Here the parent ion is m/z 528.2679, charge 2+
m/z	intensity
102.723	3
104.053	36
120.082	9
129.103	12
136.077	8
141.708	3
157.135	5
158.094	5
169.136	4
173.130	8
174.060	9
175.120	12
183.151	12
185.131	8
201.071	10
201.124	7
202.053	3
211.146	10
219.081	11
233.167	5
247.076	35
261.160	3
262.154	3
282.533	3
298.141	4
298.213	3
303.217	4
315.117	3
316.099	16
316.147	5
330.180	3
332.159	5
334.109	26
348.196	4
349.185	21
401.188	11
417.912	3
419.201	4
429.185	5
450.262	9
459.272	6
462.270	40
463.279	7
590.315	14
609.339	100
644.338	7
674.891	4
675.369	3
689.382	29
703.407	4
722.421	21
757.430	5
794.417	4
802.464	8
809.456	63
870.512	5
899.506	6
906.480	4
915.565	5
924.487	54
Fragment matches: [(175.120, "y1"), (262.154, "y2"), (349.185, "y3"), (462.270, "y4"), (609.339, "y5"), (722.421, "y6"), (809.456, "y7"), (924.487, "y8"), (247.076, "b2"), (334.109, "b3"), (158.094, "y1-NH3"), (332.159, "y3-NH3"), (906.480, "y8-H2O"), (316.099, "b3-H2O"), (429.185, "b4-H2O"), (219.081, "a2"), (173.130, "internal-SL-CO"), (201.124, "internal-SL"), (233.167, "internal-LF-CO"), (261.160, "internal-LF"), (330.180, "internal-SLF-H2O"), (348.196, "internal-SLF"), (104.053, "Imm-M"), (120.082, "Imm-F")]
Peptide matches:
1. MDSLFISSR (confidence 0.99)
Modified residues: none | Monoisotopic mass: 1054.5117 Da | Precursor error: +9.0 ppm | Share of listed intensity explained: 67% | Neutral mass: 1054.521 Da | Order taken from the database: none
Probably mixed in: GVPLVMINGR (2+, m/z 528.31): y4 459.272, y5 590.315, y6 689.382, y7 802.464

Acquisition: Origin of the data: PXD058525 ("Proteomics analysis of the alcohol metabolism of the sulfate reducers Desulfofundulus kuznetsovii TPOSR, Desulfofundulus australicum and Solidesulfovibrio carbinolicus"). Sample conditions: material: cells; genotype: wild type; treatment: electron donor: ethanol; dose: 20 mM; medium: sulfate basal medium with cobalt and vitamin B12; time: mid-exponential phase. The protein sample was treated with trypsin for digestion. Precursors were fragmented using HCD; instrument: Orbitrap Exploris 480.